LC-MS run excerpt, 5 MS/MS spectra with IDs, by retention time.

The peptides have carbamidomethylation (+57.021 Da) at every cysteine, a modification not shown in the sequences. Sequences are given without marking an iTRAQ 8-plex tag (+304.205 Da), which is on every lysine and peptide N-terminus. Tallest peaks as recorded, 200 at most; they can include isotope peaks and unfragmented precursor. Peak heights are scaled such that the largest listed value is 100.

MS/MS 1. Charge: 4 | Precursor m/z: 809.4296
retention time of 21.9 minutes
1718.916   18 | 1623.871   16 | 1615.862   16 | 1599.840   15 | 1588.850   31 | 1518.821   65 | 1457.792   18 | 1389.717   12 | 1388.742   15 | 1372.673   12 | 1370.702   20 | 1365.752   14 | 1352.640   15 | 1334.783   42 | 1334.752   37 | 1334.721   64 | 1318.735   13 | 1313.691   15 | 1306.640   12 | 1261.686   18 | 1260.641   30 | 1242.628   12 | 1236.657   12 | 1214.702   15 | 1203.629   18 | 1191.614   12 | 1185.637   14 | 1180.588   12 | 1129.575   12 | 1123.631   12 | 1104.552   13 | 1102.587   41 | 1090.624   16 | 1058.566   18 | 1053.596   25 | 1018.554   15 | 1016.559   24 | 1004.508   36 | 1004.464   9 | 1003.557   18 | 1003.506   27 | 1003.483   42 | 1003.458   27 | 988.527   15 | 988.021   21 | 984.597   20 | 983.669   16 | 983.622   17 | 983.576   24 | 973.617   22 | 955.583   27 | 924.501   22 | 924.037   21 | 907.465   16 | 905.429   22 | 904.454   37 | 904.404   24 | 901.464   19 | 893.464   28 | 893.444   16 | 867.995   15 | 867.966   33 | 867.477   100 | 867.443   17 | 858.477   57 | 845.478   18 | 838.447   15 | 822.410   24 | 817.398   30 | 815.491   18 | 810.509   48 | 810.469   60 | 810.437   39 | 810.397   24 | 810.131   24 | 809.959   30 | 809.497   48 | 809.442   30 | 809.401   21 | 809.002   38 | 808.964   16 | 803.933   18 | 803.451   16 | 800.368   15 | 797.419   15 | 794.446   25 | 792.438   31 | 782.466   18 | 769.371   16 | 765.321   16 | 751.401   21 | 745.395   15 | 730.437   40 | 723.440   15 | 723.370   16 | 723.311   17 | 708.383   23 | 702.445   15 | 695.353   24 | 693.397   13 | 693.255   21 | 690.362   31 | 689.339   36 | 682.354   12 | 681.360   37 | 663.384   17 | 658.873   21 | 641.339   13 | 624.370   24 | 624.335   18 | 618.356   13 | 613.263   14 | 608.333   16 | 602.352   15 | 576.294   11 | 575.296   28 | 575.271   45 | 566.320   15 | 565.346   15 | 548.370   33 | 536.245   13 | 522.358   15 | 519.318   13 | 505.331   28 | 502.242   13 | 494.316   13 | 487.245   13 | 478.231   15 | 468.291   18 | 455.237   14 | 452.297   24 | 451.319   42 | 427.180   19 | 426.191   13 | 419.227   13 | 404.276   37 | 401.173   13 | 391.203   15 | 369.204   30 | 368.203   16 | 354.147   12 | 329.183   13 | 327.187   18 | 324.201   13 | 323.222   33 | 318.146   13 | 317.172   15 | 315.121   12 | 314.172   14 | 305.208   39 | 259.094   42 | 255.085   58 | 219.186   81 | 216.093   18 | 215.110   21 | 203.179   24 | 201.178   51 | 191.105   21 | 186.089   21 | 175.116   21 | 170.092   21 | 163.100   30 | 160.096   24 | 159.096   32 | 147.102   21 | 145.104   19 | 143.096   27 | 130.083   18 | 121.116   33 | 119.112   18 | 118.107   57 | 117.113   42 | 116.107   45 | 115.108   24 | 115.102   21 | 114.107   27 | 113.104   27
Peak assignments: 867.477 [b13++], 1518.821 [b11+], 118.107 [reporter ion], 116.107 [reporter ion], 575.271 [y5+], 1003.483 [y9+], 117.113 [reporter ion], 681.360 [b3+], 1334.752 [b9+], 121.116 [reporter ion], 1588.850 [b12-NH3+], 1260.641 [y12+], 817.398 [y7+], 113.104 [reporter ion], 114.107 [reporter ion], 1016.559 [b16++], 115.108 [reporter ion], 904.404 [y8+], 624.370 [b8++], 988.021 [b15++], 115.102 [reporter ion], 175.116 [y1+], 658.873 [b9-H2O++], 751.401 [b11-NH3++], 1370.702 [b23-NH3++], 119.112 [reporter ion], 1058.566 [b17-NH3++], 893.444 [y17-H2O++], 566.320 [b2+], 478.231 [y4+], 800.368 [y7-NH3+], 988.527 [b15++ iso1], 502.242 [y9++], 419.227 [b4++], 329.183 [int. SQL], 1242.628 [y12-H2O+]
Top hit: NFDRPVLTSPSSQLQGTVVSQNPSSER (90%)
Mods: only the fixed ones; Molecular formula: C130[13C]7H224N41[15N]O48; Share of listed intensity explained: 25%; Bonds covered: 15 of 26; Observed mass: 3233.689 Da

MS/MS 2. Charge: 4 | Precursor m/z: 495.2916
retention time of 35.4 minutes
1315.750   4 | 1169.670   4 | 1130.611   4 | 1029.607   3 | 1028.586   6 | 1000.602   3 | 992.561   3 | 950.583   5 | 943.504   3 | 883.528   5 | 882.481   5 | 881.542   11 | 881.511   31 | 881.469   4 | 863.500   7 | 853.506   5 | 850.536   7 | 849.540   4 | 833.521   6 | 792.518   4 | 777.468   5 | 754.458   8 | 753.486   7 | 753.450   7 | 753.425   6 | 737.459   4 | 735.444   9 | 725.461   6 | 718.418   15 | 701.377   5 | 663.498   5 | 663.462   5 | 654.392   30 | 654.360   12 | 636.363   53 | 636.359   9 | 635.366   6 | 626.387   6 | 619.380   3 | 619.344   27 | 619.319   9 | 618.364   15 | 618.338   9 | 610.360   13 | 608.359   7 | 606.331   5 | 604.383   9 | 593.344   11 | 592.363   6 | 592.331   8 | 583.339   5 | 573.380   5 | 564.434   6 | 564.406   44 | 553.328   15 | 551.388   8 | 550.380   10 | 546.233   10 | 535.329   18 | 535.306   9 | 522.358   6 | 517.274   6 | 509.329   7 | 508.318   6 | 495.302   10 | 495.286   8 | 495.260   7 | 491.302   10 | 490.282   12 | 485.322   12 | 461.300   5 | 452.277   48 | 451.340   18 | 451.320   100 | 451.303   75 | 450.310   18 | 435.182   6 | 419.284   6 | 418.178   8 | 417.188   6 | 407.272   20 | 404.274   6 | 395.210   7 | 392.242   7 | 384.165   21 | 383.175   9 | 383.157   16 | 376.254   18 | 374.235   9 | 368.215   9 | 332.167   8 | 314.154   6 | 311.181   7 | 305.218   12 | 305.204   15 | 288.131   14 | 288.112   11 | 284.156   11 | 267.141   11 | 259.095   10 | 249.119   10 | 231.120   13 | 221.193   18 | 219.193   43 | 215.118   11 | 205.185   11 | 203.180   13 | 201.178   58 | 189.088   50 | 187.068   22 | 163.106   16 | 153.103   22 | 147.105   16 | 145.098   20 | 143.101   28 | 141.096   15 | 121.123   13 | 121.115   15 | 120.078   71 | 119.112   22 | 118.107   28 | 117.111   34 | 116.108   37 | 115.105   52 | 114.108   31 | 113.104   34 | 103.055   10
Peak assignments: 451.320 [y1+], 636.363 [b3-H2O+], 115.105 [reporter ion], 452.277 [b1+], 564.406 [y2+], 116.108 [reporter ion], 113.104 [reporter ion], 117.111 [reporter ion], 114.108 [reporter ion], 881.511 [b5+], 654.392 [y9-NH3++], 118.107 [reporter ion], 119.112 [reporter ion], 535.329 [b2-H2O+], 121.115 [reporter ion], 553.328 [b2+], 735.444 [b4-H2O+], 863.500 [b5-H2O+], 753.450 [b4+], 1028.586 [b6+], 626.387 [a3+], 663.462 [y3+], 950.583 [y6+], 853.506 [a5+], 849.540 [y5+], 792.518 [y4+]
Top hit: FTTVQFTGEVLK (99%)
Mods: only the fixed ones; Molecular formula: C78[13C]14H148N20[15N]2O25; Share of listed intensity explained: 35%; Bonds covered: 10 of 11; Observed mass: 1977.137 Da

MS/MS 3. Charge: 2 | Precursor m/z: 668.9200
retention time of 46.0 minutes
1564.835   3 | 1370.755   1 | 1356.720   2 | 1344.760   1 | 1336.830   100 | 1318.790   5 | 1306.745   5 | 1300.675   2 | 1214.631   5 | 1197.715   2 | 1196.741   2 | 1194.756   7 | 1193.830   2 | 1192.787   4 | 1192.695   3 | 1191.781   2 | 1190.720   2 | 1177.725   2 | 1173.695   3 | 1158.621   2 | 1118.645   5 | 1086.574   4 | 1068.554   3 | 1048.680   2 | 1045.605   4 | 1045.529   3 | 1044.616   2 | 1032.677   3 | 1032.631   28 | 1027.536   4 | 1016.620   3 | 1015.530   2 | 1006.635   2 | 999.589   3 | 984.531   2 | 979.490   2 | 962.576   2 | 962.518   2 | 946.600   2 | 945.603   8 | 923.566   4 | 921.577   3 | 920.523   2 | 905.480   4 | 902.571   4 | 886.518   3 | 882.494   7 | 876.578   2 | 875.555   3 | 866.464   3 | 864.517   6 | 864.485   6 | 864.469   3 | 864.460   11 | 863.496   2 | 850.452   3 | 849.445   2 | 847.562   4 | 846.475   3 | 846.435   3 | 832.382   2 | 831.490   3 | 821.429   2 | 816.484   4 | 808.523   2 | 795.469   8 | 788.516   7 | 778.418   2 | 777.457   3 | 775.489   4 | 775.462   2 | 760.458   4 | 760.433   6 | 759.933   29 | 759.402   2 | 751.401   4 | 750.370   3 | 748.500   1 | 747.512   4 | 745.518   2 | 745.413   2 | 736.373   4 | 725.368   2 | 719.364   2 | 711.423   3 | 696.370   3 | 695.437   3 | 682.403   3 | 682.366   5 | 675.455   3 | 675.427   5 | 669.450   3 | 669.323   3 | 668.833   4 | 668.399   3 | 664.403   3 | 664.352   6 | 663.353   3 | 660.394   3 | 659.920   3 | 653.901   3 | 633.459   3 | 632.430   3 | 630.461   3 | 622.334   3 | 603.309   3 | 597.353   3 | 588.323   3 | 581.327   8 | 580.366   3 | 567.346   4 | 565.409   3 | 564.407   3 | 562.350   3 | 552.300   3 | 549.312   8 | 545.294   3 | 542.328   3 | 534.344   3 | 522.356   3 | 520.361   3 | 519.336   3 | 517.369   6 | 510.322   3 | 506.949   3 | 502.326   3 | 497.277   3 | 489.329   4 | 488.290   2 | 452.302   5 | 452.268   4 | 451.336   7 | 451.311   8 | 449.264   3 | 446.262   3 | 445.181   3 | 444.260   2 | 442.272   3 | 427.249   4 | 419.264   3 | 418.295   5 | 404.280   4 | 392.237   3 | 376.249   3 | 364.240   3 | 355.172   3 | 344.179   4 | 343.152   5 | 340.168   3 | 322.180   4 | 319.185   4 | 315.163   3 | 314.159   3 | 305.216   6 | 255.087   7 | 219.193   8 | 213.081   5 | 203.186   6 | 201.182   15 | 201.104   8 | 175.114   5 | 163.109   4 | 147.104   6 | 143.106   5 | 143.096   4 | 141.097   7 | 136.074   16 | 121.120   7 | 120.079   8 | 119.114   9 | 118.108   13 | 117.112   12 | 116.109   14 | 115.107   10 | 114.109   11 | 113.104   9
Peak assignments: 1336.830 [p+], 116.109 [reporter ion], 118.108 [reporter ion], 117.112 [reporter ion], 114.109 [reporter ion], 115.107 [reporter ion], 119.114 [reporter ion], 113.104 [reporter ion], 945.603 [y8+], 549.312 [y4+], 121.120 [reporter ion], 788.516 [b5+], 675.427 [b4+], 902.571 [b6+], 775.489 [y6+], 659.920 [p-H2O++], 449.264 [b2+], 562.350 [b3+], 534.344 [a3+], 660.394 [p-NH3++], 392.237 [b1+], 946.600 [y8+ iso1]
Top hit: SGILLNFIR (90%)
Mods: only the fixed ones; Molecular formula: C55[13C]7H105N16[15N]O15; Share of listed intensity explained: 28%; Bonds covered: 6 of 8; Observed mass: 1335.825 Da

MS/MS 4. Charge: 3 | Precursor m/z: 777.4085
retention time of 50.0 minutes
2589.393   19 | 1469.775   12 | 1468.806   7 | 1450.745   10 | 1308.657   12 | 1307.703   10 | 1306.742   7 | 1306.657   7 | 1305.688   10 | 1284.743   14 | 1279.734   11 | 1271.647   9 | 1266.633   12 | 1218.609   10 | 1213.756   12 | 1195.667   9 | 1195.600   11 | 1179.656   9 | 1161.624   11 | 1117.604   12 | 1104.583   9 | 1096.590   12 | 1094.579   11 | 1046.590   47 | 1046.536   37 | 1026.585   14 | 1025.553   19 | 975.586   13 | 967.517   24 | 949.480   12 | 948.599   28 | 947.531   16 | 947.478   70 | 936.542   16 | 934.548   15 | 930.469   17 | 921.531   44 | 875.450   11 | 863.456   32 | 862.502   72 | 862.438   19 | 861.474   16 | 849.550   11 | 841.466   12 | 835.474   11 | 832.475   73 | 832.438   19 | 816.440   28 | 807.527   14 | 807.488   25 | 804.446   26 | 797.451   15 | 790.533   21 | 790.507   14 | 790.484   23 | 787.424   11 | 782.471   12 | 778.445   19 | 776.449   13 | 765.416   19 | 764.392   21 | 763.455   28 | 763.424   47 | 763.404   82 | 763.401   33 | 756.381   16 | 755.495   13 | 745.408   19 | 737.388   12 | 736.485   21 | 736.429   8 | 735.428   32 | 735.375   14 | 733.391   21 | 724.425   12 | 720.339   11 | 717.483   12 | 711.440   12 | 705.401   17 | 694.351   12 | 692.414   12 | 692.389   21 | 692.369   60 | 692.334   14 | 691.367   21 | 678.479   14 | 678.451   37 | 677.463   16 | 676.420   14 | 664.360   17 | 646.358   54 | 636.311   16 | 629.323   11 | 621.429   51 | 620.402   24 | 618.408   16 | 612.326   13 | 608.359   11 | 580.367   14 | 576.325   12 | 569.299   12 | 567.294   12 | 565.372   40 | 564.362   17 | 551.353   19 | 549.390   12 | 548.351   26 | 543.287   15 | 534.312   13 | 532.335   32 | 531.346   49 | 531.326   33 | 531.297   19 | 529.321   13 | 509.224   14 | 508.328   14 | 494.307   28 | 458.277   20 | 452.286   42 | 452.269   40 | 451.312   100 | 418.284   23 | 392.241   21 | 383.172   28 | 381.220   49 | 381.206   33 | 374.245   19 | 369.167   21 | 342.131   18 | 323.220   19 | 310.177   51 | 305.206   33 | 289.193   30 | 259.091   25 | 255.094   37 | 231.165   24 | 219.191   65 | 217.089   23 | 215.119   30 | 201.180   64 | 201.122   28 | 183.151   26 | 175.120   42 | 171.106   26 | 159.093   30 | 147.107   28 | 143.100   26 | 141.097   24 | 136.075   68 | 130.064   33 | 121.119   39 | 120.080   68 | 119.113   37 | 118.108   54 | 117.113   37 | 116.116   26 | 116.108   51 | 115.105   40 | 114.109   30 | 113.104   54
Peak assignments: 763.404 [b4+], 947.478 [y9+], 136.075 [immonium Y], 692.369 [b3+], 646.358 [y6+], 118.108 [reporter ion], 113.104 [reporter ion], 116.108 [reporter ion], 175.120 [y1+], 115.105 [reporter ion], 121.119 [reporter ion], 117.113 [reporter ion], 119.113 [reporter ion], 1046.536 [y10+], 531.326 [y5+], 114.109 [reporter ion], 159.093 [immonium W], 116.116 [reporter ion], 392.241 [b1+], 832.438 [y8+], 745.408 [y7+], 1025.553 [b6+], 930.469 [y9-NH3+], 664.360 [a3+], 1266.633 [b9-H2O+], 1117.604 [y11+], 629.323 [y6-NH3+], 1094.579 [b7-H2O+], 1195.600 [b8-H2O+], 1305.688 [y13+], 1218.609 [y12+], 1450.745 [y14-H2O+]
Top hit: SWNAVYSTAVDSVDGVVTR (99%)
Mods: only the fixed ones; Molecular formula: C95[13C]7H160N27[15N]O34; Share of listed intensity explained: 26%; Bonds covered: 13 of 18; Observed mass: 2329.204 Da

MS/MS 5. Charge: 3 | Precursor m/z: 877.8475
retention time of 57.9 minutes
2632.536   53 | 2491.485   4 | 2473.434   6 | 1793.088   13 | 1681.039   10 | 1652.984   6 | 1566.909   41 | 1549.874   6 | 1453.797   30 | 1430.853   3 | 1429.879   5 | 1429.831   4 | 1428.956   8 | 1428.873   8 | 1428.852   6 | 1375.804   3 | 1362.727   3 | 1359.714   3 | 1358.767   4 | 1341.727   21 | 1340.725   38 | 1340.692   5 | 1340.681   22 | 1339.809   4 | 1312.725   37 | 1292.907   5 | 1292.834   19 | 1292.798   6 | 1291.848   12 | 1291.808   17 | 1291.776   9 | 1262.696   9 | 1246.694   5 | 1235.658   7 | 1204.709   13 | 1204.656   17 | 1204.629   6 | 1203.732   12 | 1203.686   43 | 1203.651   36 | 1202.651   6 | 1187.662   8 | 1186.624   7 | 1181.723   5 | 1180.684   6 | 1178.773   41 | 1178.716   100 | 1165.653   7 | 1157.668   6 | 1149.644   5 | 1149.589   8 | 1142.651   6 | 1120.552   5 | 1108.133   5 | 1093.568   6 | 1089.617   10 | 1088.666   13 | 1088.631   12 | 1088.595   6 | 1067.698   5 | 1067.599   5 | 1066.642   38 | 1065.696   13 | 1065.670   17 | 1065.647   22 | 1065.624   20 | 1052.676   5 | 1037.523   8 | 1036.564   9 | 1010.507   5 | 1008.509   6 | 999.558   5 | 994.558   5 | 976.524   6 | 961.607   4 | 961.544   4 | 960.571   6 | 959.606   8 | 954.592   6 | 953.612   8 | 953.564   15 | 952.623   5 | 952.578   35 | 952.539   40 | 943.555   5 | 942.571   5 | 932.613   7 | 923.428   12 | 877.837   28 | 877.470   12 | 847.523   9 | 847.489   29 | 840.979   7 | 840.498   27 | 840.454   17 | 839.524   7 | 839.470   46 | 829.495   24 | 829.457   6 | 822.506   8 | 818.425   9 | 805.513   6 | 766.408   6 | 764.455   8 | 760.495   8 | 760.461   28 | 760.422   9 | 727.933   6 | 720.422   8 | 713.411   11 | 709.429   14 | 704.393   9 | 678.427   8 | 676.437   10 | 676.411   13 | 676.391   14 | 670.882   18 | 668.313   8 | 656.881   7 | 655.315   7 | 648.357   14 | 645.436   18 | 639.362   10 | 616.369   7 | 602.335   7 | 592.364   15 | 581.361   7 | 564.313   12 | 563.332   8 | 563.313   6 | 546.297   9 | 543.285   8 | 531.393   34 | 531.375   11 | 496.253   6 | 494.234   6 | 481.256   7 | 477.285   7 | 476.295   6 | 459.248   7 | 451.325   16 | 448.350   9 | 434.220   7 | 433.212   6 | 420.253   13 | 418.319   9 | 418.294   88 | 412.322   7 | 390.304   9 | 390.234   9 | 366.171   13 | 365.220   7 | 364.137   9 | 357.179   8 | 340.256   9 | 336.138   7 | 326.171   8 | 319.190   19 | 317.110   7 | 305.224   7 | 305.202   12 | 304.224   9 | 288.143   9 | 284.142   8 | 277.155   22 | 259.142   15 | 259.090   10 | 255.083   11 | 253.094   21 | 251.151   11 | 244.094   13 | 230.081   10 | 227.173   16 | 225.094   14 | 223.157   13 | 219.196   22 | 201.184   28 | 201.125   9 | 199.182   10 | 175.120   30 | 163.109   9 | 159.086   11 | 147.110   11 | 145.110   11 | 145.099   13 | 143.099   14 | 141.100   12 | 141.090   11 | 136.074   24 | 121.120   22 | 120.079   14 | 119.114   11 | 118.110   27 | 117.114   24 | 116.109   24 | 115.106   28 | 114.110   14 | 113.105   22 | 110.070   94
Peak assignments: 1178.716 [y10+], 110.070 [immonium H], 418.294 [b1+], 839.470 [y7+], 1566.909 [b11+], 952.539 [y8+], 1340.725 [b9+], 1312.725 [a9+], 1203.651 [b8+], 1453.797 [b10+], 175.120 [y1+], 847.489 [b5+], 115.106 [reporter ion], 760.461 [b4+], 877.837 [p+++], 118.110 [reporter ion], 840.498 [b12++], 117.114 [reporter ion], 116.109 [reporter ion], 136.074 [immonium Y], 113.105 [reporter ion], 121.120 [reporter ion], 1341.727 [b9+ iso1], 1065.624 [y9+], 645.436 [b3+], 1291.808 [y11+], 259.142 [y2-NH3+], 676.391 [y6+], 114.110 [reporter ion], 1793.088 [b13+], 1088.631 [b7+], 531.375 [b2+], 119.114 [reporter ion], 546.297 [y5-NH3+], 390.304 [a1+], 1428.873 [y12+], 357.179 [int. LQD], 317.110 [int. NDS], 1186.624 [b8-NH3+], 581.361 [y10-NH3++], 563.313 [y5+], 494.234 [int. LQDH], 960.571 [b6+], 1549.874 [b11-NH3+], 943.555 [b6-NH3+], 1429.879 [y12+ iso1], 942.571 [b6-H2O+]
Top hit: LINDSLQDHLLLLYLSSITR (99%)
Mods: only the fixed ones; Molecular formula: C112[13C]7H199N30[15N]O35; Share of listed intensity explained: 41%; Bonds covered: 16 of 19; Protein match: Eukaryotic translation initiation factor 3 subunit F (Ahy_A10g049714, A0A444X2Q0); Observed mass: 2630.521 Da

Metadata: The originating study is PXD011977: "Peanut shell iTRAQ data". Taxonomy: Arachis hypogaea. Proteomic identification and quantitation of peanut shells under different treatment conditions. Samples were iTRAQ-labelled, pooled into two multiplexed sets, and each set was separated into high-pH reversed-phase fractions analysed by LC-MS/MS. Experimental condition: run type: fraction series; material: shell; extract: high-pH reversed-phase peptide fraction; itraq channels: mixed treatment conditions. Proteolysis was carried out with trypsin. The measurements were made on TripleTOF 5600.